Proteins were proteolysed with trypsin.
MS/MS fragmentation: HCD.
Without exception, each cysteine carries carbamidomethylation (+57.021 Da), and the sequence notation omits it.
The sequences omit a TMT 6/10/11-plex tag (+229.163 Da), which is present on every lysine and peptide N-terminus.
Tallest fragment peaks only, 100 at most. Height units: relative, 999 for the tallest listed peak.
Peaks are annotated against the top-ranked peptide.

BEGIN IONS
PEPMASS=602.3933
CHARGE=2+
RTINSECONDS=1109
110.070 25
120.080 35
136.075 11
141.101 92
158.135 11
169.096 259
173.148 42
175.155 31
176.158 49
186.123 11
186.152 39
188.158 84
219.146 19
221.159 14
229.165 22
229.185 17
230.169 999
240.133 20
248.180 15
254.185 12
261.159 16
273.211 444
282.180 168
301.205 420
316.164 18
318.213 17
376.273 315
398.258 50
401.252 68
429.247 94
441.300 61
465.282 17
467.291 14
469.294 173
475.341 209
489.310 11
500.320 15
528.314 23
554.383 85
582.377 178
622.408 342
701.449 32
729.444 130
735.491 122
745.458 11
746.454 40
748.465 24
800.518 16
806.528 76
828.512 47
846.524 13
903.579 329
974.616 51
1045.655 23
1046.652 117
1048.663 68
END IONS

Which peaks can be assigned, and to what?
376.273 -> y1 +K | 475.341 -> y2 +V | 622.408 -> y3 +F | 735.491 -> y4 +I | 806.528 -> y5 +A | 903.579 -> y6 +P | 301.205 -> b1 +A | 398.258 -> b2 +P | 469.294 -> b3 +A | 582.377 -> b4 +I | 729.444 -> b5 +F | 828.512 -> b6 +V | 273.211 -> a1 | 441.300 -> a3 | 554.383 -> a4 | 701.449 -> a5 | 800.518 -> a6 | 141.101 -> internal-PA-CO | 169.096 -> internal-PA | 261.159 -> internal-IF | 282.180 -> internal-PAI | 429.247 -> internal-PAIF | 528.314 -> internal-PAIFV | 120.080 -> F immonium | 230.169 -> intact tag

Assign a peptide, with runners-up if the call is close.
APAIFVK 99%

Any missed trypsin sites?
Zero.

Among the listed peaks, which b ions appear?
b1, b2, b3, b4, b5 and b6.

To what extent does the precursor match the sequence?
The calculated m/z is 602.3969, so the error is -6.0 ppm.

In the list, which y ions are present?
y1, y2, y3, y4, y5 and y6.